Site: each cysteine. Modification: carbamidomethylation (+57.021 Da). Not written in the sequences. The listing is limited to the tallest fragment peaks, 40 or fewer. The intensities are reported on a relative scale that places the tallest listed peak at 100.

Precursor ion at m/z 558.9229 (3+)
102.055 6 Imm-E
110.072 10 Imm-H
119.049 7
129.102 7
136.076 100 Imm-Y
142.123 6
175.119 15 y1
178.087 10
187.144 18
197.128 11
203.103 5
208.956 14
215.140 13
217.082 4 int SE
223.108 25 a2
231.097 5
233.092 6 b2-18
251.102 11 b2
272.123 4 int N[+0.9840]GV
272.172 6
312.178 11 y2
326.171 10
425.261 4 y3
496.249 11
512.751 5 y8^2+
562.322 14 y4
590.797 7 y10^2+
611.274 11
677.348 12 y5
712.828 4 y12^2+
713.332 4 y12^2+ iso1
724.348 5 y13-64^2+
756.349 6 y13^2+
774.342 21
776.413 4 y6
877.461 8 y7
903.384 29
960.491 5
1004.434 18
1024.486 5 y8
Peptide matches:
1) YSEN[+0.9840]GVM[+15.9949]TVDHLHR (fairly confident)
Mods: deamidation on N4 and oxidation on M7
Elemental formula: C70H107N21O25S
Calculated monoisotopic mass: 1673.7468 Da
Share of listed intensity explained: 57%
Observed mass: 1673.747 Da
Order taken from the database: E3-N4, G5-V6

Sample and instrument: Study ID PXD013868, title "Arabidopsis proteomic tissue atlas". In terms of species, the sample is from Arabidopsis thaliana. Recorded for this sample: strain: Columbia-0; genotype: wild type. Proteins were proteolysed with trypsin. Instrument: Q Exactive HF; fragmentation: HCD.